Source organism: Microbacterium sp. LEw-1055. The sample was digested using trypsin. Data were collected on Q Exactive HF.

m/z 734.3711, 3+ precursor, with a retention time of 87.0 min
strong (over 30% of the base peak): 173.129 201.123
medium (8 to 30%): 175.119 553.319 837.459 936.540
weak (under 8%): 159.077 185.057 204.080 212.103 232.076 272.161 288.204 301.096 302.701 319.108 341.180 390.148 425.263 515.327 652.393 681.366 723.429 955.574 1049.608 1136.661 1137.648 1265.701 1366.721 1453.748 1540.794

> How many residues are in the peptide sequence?
21 residues.

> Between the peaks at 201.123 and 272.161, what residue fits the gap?
Gap 71.038: alanine (A), residue mass 71.037.

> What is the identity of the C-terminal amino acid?
R (arginine).

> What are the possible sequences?
1) TVASAC(cam)ASSTESIVNAVQHLR	confident

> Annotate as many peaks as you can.
| m/z | ion |
|---|---|
| 175.12 | y1 |
| 288.20 | y2 |
| 425.26 | y3 |
| 553.32 | y4 |
| 652.39 | y5 |
| 723.43 | y6 |
| 837.46 | y7 |
| 936.54 | y8 |
| 1049.61 | y9 |
| 1136.66 | y10 |
| 1265.70 | y11 |
| 1366.72 | y12 |
| 1453.75 | y13 |
| 1540.79 | y14 |
| 201.12 | b2 |
| 272.16 | b3 |
| 341.18 | b4-H2O |
| 173.13 | a2 |
| 159.08 | internal AS |
| 204.08 | internal AC(cam)-CO |
| 232.08 | internal AC(cam) |
| 301.10 | internal SAC(cam)-H2O |
| 319.11 | internal SAC(cam) |